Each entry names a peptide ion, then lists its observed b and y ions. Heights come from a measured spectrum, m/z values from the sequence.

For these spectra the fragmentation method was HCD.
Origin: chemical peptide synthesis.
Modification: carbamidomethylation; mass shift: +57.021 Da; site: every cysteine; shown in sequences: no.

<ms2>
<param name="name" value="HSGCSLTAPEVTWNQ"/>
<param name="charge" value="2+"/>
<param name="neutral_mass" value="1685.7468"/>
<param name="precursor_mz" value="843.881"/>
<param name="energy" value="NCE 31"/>
<productMz>147.076 225.098 261.119 407.679 442.150 447.199 456.206 520.727 529.182 548.246 570.261 620.785 642.266 647.315 743.314 814.351 873.410 911.404 944.447 1040.447 1139.515 1240.563 1426.642 1540.685</productMz>
<i>17.9 6.2 65.2 0.8 5.2 16.8 1.2 3.0 4.7 12.2 4.7 8.8 17.1 2.6 22.0 100.0 27.3 2.8 4.3 27.6 36.1 28.2 11.5 3.5</i>
<ion>"y1" "b2" "y2" "b8^2" "b4" "y3" "b9^2" "b10^2" "b5" "y4" "b11^2" "b12^2" "b6" "y5" "b7" "b8" "y7" "b9" "y8" "b10" "b11" "b12" "b13" "b14"</ion>
</ms2>

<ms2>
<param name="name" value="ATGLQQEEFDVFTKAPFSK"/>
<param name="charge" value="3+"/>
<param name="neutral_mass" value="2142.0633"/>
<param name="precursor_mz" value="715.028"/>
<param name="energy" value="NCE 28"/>
<productMz>147.113 173.092 230.114 343.198 463.261 471.256 478.266 512.795 549.303 643.843 708.364 772.885 836.914 900.944 925.514 957.486 985.997 1139.609</productMz>
<i>26.7 49.9 19.2 36.1 13.5 20.9 49.4 19.3 47.7 25.0 40.1 86.8 100.0 96.2 41.1 20.9 81.8 19.1</i>
<ion>"y1" "b2" "b3" "b4" "y8^2" "b5" "y4" "y9^2" "y5" "y11^2" "y12^2" "y13^2" "y14^2" "y15^2" "y8" "y16^2" "y17^2" "y10"</ion>
</ms2>

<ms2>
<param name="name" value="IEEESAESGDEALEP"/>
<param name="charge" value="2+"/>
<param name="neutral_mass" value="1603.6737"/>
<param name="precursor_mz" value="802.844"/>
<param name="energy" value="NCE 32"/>
<productMz>116.071 243.134 372.177 501.219 659.288 788.331 875.363 1047.411 1176.454 1247.491</productMz>
<i>100.0 24.7 6.6 5.9 10.3 16.4 6.0 11.1 10.2 6.1</i>
<ion>"y1" "b2" "b3" "b4" "b6" "b7" "b8" "b10" "b11" "b12"</ion>
</ms2>

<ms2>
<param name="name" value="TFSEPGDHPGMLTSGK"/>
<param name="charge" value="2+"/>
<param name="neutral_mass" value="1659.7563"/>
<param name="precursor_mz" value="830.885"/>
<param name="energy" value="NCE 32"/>
<productMz>147.113 204.134 249.123 291.166 336.155 392.214 464.239 465.198 505.298 550.264 598.790 636.339 663.311 706.827 734.299 780.362 790.413 871.358 927.472 1042.499 1099.520 1156.473 1196.573 1269.557 1325.615 1412.647</productMz>
<i>9.6 16.7 64.3 24.7 23.1 22.3 3.3 9.0 8.7 4.9 100.0 2.9 5.0 16.3 3.0 3.6 85.9 12.3 19.8 5.2 11.9 2.8 91.7 5.5 3.3 18.7</i>
<ion>"y1" "y2" "b2" "y3" "b3" "y4" "y9^2" "b4" "y5" "y11^2" "y12^2" "y6" "y13^2" "y14^2" "b7" "y15^2" "y8" "b8" "y9" "y10" "y11" "b11" "y12" "b12" "y13" "y14"</ion>
</ms2>

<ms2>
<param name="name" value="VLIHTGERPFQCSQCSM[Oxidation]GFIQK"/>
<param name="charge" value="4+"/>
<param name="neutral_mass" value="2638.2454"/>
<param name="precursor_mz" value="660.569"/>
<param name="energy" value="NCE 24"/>
<productMz>147.113 213.160 275.171 370.194 388.255 413.710 426.903 453.761 463.303 480.247 493.725 509.258 535.324 551.944 557.755 564.350 575.822 592.345 605.287 639.851 702.317 719.867 726.324 739.381 763.383 826.413 827.412 907.427 950.943 986.443 1052.972 1114.502 1126.506</productMz>
<i>28.1 12.2 20.7 7.6 17.9 16.1 6.5 7.6 4.3 9.4 25.2 8.5 6.8 17.4 5.7 5.1 6.6 65.6 19.5 34.4 10.7 46.5 4.2 45.8 45.4 64.6 100.0 24.1 9.9 43.0 16.1 5.8 8.4</i>
<ion>"y1" "b2" "y2" "y6^2" "y3" "y7^2" "b11^3" "b8^2" "b4" "b12^3" "y8^2" "b13^3" "y4" "b14^3" "y9^2" "b5" "b10^2" "y5" "b15^3" "b11^2" "b18^3" "b12^2" "y18^3" "y6" "b13^2" "y7" "b14^2" "b15^2" "b16^2" "y8" "b18^2" "y9" "b19^2"</ion>
</ms2>

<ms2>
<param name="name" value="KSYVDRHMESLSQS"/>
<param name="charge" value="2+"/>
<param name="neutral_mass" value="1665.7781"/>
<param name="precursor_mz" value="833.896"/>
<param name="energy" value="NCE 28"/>
<productMz>216.134 234.108 321.140 379.198 434.225 478.266 509.250 521.257 573.772 593.293 617.288 650.299 673.830 717.346 749.394 769.849 781.375 886.453 918.399 1017.493 1074.500 1146.536 1189.527 1233.568 1346.652 1433.684 1451.658</productMz>
<i>4.1 17.7 19.3 2.9 5.6 2.2 3.1 5.8 13.5 13.5 24.7 7.3 63.7 55.9 8.1 19.3 100.0 9.2 4.0 13.1 14.5 18.6 7.5 2.7 8.0 2.8 4.1</i>
<ion>"b2" "y2" "y3" "b3" "y4" "b4" "b8^2" "y5" "b9^2" "b5" "b10^2" "y6" "b11^2" "b12^2" "b6" "y13^2" "b13^2" "b7" "y8" "b8" "y9" "b9" "y10" "b10" "b11" "b12" "y12"</ion>
</ms2>